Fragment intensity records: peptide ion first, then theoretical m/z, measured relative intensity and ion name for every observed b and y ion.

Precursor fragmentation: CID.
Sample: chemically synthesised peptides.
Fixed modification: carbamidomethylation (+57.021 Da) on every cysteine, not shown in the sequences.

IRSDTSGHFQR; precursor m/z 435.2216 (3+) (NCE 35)
MZ=175.119 | int=4 | ann=y1; MZ=294.156 | int=9 | ann=y4^2+;
MZ=303.178 | int=5 | ann=y2; MZ=322.667 | int=5 | ann=y5^2+;
MZ=357.224 | int=100 | ann=b3; MZ=366.183 | int=3 | ann=y6^2+;
MZ=416.707 | int=16 | ann=y7^2+; MZ=427.709 | int=4 | ann=b8^2+;
MZ=450.246 | int=20 | ann=y3; MZ=472.251 | int=13 | ann=b4;
MZ=474.220 | int=1 | ann=y8^2+; MZ=501.244 | int=3 | ann=b9^2+;
MZ=517.736 | int=2 | ann=y9^2+; MZ=565.273 | int=3 | ann=b10^2+;
MZ=573.299 | int=2 | ann=b5; MZ=587.305 | int=7 | ann=y4;
MZ=644.326 | int=3 | ann=y5; MZ=660.331 | int=2 | ann=b6;
MZ=717.353 | int=8 | ann=b7

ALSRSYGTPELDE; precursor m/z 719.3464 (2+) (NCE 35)
MZ=263.087 | int=7 | ann=y2; MZ=376.171 | int=4 | ann=y3;
MZ=428.262 | int=2 | ann=b4; MZ=515.294 | int=4 | ann=b5;
MZ=531.764 | int=4 | ann=b10^2+; MZ=583.770 | int=4 | ann=y10^2+;
MZ=588.306 | int=12 | ann=b11^2+; MZ=602.267 | int=93 | ann=y5;
MZ=627.286 | int=8 | ann=y11^2+; MZ=645.820 | int=38 | ann=b12^2+;
MZ=678.357 | int=14 | ann=b6; MZ=703.314 | int=9 | ann=y6;
MZ=735.378 | int=5 | ann=b7; MZ=760.336 | int=10 | ann=y7;
MZ=836.426 | int=100 | ann=b8; MZ=923.399 | int=2 | ann=y8;
MZ=1010.431 | int=2 | ann=y9; MZ=1062.521 | int=11 | ann=b10;
MZ=1175.605 | int=17 | ann=b11; MZ=1253.564 | int=1 | ann=y11

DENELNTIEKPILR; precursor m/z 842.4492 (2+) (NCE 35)
MZ=288.203 | int=2 | ann=y2; MZ=359.120 | int=5 | ann=b3;
MZ=401.287 | int=3 | ann=y3; MZ=434.784 | int=2 | ann=y7^2+;
MZ=488.162 | int=22 | ann=b4; MZ=498.340 | int=97 | ann=y4;
MZ=542.330 | int=7 | ann=y9^2+; MZ=598.872 | int=16 | ann=y10^2+;
MZ=601.246 | int=11 | ann=b5; MZ=626.435 | int=95 | ann=y5;
MZ=663.393 | int=11 | ann=y11^2+; MZ=715.289 | int=4 | ann=b6;
MZ=720.414 | int=45 | ann=y12^2+; MZ=755.477 | int=83 | ann=y6;
MZ=784.936 | int=100 | ann=y13^2+; MZ=816.337 | int=15 | ann=b7;
MZ=868.561 | int=46 | ann=y7; MZ=929.421 | int=6 | ann=b8;
MZ=969.609 | int=52 | ann=y8; MZ=1058.464 | int=10 | ann=b9;
MZ=1083.652 | int=93 | ann=y9; MZ=1196.736 | int=31 | ann=y10;
MZ=1283.611 | int=2 | ann=b11; MZ=1325.779 | int=5 | ann=y11;
MZ=1396.695 | int=2 | ann=b12; MZ=1439.822 | int=2 | ann=y12;
MZ=1509.780 | int=5 | ann=b13

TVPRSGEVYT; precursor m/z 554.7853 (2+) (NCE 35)
MZ=201.123 | int=9 | ann=b2; MZ=283.129 | int=6 | ann=y2;
MZ=454.727 | int=100 | ann=y8^2+; MZ=495.256 | int=21 | ann=b9^2+;
MZ=727.373 | int=3 | ann=b7; MZ=826.442 | int=17 | ann=b8;
MZ=908.447 | int=57 | ann=y8; MZ=989.505 | int=5 | ann=b9

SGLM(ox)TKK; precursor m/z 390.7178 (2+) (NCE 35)
MZ=145.061 | int=9 | ann=b2; MZ=147.113 | int=27 | ann=y1;
MZ=258.145 | int=59 | ann=b3; MZ=262.149 | int=18 | ann=y4^2+;
MZ=275.208 | int=32 | ann=y2; MZ=318.691 | int=100 | ann=y5^2+;
MZ=347.202 | int=100 | ann=y6^2+; MZ=376.255 | int=55 | ann=y3;
MZ=405.180 | int=36 | ann=b4; MZ=506.228 | int=32 | ann=b5;
MZ=523.291 | int=59 | ann=y4; MZ=634.323 | int=27 | ann=b6;
MZ=636.375 | int=23 | ann=y5; MZ=693.396 | int=18 | ann=y6

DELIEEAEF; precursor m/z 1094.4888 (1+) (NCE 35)
MZ=358.161 | int=1 | ann=b3; MZ=471.245 | int=3 | ann=b4;
MZ=495.209 | int=1 | ann=y4; MZ=600.288 | int=5 | ann=b5;
MZ=624.251 | int=4 | ann=y5; MZ=729.330 | int=12 | ann=b6;
MZ=737.335 | int=3 | ann=y6; MZ=800.367 | int=37 | ann=b7;
MZ=850.419 | int=2 | ann=y7; MZ=929.410 | int=100 | ann=b8

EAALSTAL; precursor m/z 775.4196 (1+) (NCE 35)
MZ=272.124 | int=5 | ann=b3; MZ=385.208 | int=12 | ann=b4;
MZ=391.219 | int=7 | ann=y4; MZ=472.240 | int=11 | ann=b5;
MZ=504.303 | int=11 | ann=y5; MZ=573.288 | int=25 | ann=b6;
MZ=575.340 | int=8 | ann=y6; MZ=644.325 | int=100 | ann=b7

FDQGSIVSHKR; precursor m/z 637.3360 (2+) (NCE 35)
MZ=263.103 | int=5 | ann=b2; MZ=303.214 | int=8 | ann=y2;
MZ=370.232 | int=2 | ann=y6^2+; MZ=391.161 | int=5 | ann=b3;
MZ=413.748 | int=5 | ann=y7^2+; MZ=440.273 | int=14 | ann=y3;
MZ=442.259 | int=8 | ann=y8^2+; MZ=448.183 | int=8 | ann=b4;
MZ=506.288 | int=100 | ann=y9^2+; MZ=527.305 | int=56 | ann=y4;
MZ=535.215 | int=5 | ann=b5; MZ=550.280 | int=3 | ann=b10^2+;
MZ=563.802 | int=28 | ann=y10^2+; MZ=626.373 | int=41 | ann=y5;
MZ=648.299 | int=3 | ann=b6; MZ=739.457 | int=25 | ann=y6;
MZ=747.367 | int=5 | ann=b7; MZ=826.489 | int=20 | ann=y7;
MZ=834.399 | int=3 | ann=b8; MZ=883.511 | int=47 | ann=y8;
MZ=971.458 | int=6 | ann=b9; MZ=1011.569 | int=8 | ann=y9;
MZ=1099.553 | int=20 | ann=b10

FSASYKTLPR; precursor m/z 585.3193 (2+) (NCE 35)
MZ=175.119 | int=3 | ann=y1; MZ=235.108 | int=9 | ann=b2;
MZ=272.172 | int=24 | ann=y2; MZ=306.145 | int=1 | ann=b3;
MZ=307.703 | int=5 | ann=y5^2+; MZ=342.671 | int=2 | ann=b6^2+;
MZ=385.256 | int=31 | ann=y3; MZ=389.235 | int=8 | ann=y6^2+;
MZ=393.177 | int=6 | ann=b4; MZ=432.751 | int=29 | ann=y7^2+;
MZ=449.737 | int=8 | ann=b8^2+; MZ=468.269 | int=100 | ann=y8^2+;
MZ=486.303 | int=93 | ann=y4; MZ=498.263 | int=2 | ann=b9^2+;
MZ=511.785 | int=92 | ann=y9^2+; MZ=556.240 | int=10 | ann=b5;
MZ=614.398 | int=63 | ann=y5; MZ=684.335 | int=13 | ann=b6;
MZ=777.462 | int=57 | ann=y6; MZ=785.383 | int=14 | ann=b7;
MZ=864.494 | int=49 | ann=y7; MZ=898.467 | int=16 | ann=b8;
MZ=935.531 | int=28 | ann=y8; MZ=995.520 | int=2 | ann=b9;
MZ=1022.563 | int=5 | ann=y9

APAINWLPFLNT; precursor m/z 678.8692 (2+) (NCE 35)
MZ=234.108 | int=6 | ann=y2; MZ=347.193 | int=4 | ann=y3;
MZ=353.218 | int=6 | ann=b4; MZ=467.261 | int=2 | ann=b5;
MZ=591.314 | int=96 | ann=y5; MZ=653.341 | int=23 | ann=b6;
MZ=704.398 | int=19 | ann=y6; MZ=766.425 | int=100 | ann=b7;
MZ=1004.520 | int=4 | ann=y8; MZ=1010.546 | int=13 | ann=b9;
MZ=1123.630 | int=32 | ann=b10

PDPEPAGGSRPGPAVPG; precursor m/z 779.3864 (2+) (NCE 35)
MZ=439.182 | int=13 | ann=b4; MZ=440.250 | int=2 | ann=y5;
MZ=560.299 | int=14 | ann=y13^2+; MZ=594.325 | int=5 | ann=y7;
MZ=607.272 | int=3 | ann=b6; MZ=643.810 | int=6 | ann=b14^2+;
MZ=664.294 | int=4 | ann=b7; MZ=673.347 | int=78 | ann=y15^2+;
MZ=693.344 | int=100 | ann=b15^2+; MZ=721.315 | int=1 | ann=b8;
MZ=730.860 | int=2 | ann=y16^2+; MZ=741.870 | int=2 | ann=b16^2+;
MZ=750.426 | int=2 | ann=y8; MZ=837.458 | int=2 | ann=y9;
MZ=894.479 | int=4 | ann=y10; MZ=951.501 | int=8 | ann=y11;
MZ=964.448 | int=8 | ann=b10; MZ=1022.538 | int=2 | ann=y12;
MZ=1118.522 | int=1 | ann=b12; MZ=1119.591 | int=51 | ann=y13;
MZ=1286.612 | int=1 | ann=b14; MZ=1345.686 | int=3 | ann=y15;
MZ=1385.681 | int=9 | ann=b15

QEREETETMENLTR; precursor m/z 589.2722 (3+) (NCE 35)
MZ=175.119 | int=4 | ann=y1; MZ=258.108 | int=2 | ann=b2;
MZ=276.167 | int=20 | ann=y2; MZ=382.192 | int=15 | ann=y6^2+;
MZ=387.175 | int=4 | ann=b6^2+; MZ=389.251 | int=13 | ann=y3;
MZ=432.716 | int=25 | ann=y7^2+; MZ=451.696 | int=16 | ann=b7^2+;
MZ=497.237 | int=2 | ann=y8^2+; MZ=502.220 | int=42 | ann=b8^2+;
MZ=503.294 | int=49 | ann=y4; MZ=543.252 | int=4 | ann=b4;
MZ=547.761 | int=4 | ann=y9^2+; MZ=567.740 | int=24 | ann=b9^2+;
MZ=632.336 | int=100 | ann=y5; MZ=672.295 | int=7 | ann=b5;
MZ=689.283 | int=11 | ann=b11^2+; MZ=745.825 | int=44 | ann=b12^2+;
MZ=754.854 | int=9 | ann=y12^2+; MZ=763.377 | int=35 | ann=y6;
MZ=773.342 | int=9 | ann=b6; MZ=796.349 | int=13 | ann=b13^2+;
MZ=819.375 | int=7 | ann=y13^2+; MZ=864.424 | int=27 | ann=y7;
MZ=902.385 | int=20 | ann=b7; MZ=1003.433 | int=11 | ann=b8

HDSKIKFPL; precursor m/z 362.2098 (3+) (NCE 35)
MZ=132.102 | int=2 | ann=y1; MZ=229.155 | int=8 | ann=y2;
MZ=234.614 | int=6 | ann=b4^2+; MZ=253.093 | int=54 | ann=b2;
MZ=291.156 | int=5 | ann=b5^2+; MZ=309.205 | int=26 | ann=y5^2+;
MZ=340.125 | int=4 | ann=b3; MZ=355.203 | int=8 | ann=b6^2+;
MZ=376.223 | int=5 | ann=y3; MZ=416.768 | int=100 | ann=y7^2+;
MZ=428.737 | int=15 | ann=b7^2+; MZ=468.220 | int=10 | ann=b4;
MZ=474.282 | int=3 | ann=y8^2+; MZ=477.264 | int=15 | ann=b8^2+;
MZ=504.318 | int=9 | ann=y4; MZ=617.402 | int=9 | ann=y5

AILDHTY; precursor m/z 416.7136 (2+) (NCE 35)
MZ=182.081 | int=1 | ann=y1; MZ=185.128 | int=30 | ann=b2;
MZ=298.213 | int=5 | ann=b3; MZ=324.653 | int=3 | ann=y5^2+;
MZ=381.195 | int=3 | ann=y6^2+; MZ=535.215 | int=11 | ann=y4;
MZ=550.298 | int=1 | ann=b5; MZ=648.299 | int=100 | ann=y5;
MZ=651.346 | int=2 | ann=b6